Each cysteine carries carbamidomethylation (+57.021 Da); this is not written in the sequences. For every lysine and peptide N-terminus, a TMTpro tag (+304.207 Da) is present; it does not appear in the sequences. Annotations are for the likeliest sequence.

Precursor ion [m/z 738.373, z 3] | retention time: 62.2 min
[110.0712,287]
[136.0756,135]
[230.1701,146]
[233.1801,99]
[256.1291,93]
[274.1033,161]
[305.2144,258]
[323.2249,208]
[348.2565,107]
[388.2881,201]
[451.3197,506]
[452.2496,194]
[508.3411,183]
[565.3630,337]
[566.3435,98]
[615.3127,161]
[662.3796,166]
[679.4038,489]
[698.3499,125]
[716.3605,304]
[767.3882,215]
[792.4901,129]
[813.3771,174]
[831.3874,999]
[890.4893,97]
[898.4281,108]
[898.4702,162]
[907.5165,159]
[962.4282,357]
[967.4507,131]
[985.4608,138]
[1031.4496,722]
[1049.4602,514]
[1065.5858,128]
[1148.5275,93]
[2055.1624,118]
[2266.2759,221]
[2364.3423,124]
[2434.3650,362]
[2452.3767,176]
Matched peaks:
136.0756	Imm-Y
274.1033	internal SAD
305.2144	cleaved tag
451.3197	y1
452.2496	b1
565.3630	y2
615.3127	b2
662.3796	y3-17
679.4038	y3
698.3499	b3-18
716.3605	b3
767.3882	b4-64
792.4901	y4
813.3771	b4-18
831.3874	b4
890.4893	y5-17
898.4281	b5-64
907.5165	y5
962.4282	b5
985.4608	b6-64
1031.4496	b6-18
1049.4602	b6
1065.5858	y7
1148.5275	b7
Assignment: M(ox)YTDMSVSADLNNK
Chance of being right: 99%
Other possibilities: none
Elemental formula: C81[13C]14H155N19[15N]4O32S2
Theoretical neutral mass: 2212.1001 Da
Share of listed intensity explained: 71%
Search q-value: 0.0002

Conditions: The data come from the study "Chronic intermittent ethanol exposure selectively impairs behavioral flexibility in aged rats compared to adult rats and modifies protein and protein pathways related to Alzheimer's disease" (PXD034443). The sample is from Rattus norvegicus. Enzyme: trypsin. Instrument: Q Exactive HF.